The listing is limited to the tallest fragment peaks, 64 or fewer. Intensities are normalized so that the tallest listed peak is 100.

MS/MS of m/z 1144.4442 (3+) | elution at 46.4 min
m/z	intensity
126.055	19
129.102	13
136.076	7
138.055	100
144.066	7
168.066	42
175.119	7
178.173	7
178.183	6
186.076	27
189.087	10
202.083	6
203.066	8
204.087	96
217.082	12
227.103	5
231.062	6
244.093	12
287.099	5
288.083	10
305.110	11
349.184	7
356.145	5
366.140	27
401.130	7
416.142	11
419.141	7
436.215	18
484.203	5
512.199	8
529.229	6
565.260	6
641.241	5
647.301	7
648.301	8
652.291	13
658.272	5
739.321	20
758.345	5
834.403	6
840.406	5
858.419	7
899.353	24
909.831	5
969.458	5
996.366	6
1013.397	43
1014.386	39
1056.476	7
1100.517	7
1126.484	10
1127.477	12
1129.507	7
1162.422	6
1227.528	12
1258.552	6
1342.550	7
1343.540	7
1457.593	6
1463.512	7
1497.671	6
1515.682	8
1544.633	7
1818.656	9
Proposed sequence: SESDYSDGDNDSINSTSNSNDTINC[+57.0215]SSESSSR
Estimated confidence: low
Also possible: SESDYSDGDNDSLNSTSNSNDTINC[+57.0215]SSESSSR (low)
The sequence fits with Ile and with Leu.
Neutral mass: 3430.311 Da
Identified fragments, taking the likeliest candidate: y1 (175.119), y3 (349.184), y4 (436.215), y5 (565.260), y6 (652.291), y7 (739.321), y8 (899.353), y9 (1013.397), y10 (1126.484), y11 (1227.528), y12 (1342.550), b2 (217.082), b4 (419.141), y9-NH3 (996.366), b4-H2O (401.130), a2 (189.087), internal GDN (287.099), internal DGD (288.083), Imm-Y (136.076)

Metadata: Recorded for this sample: organism: Mus musculus; material: brain; treatment: hexosaminidase. Digestion protease: trypsin. Instrument = Orbitrap Fusion Lumos; fragmentation = HCD.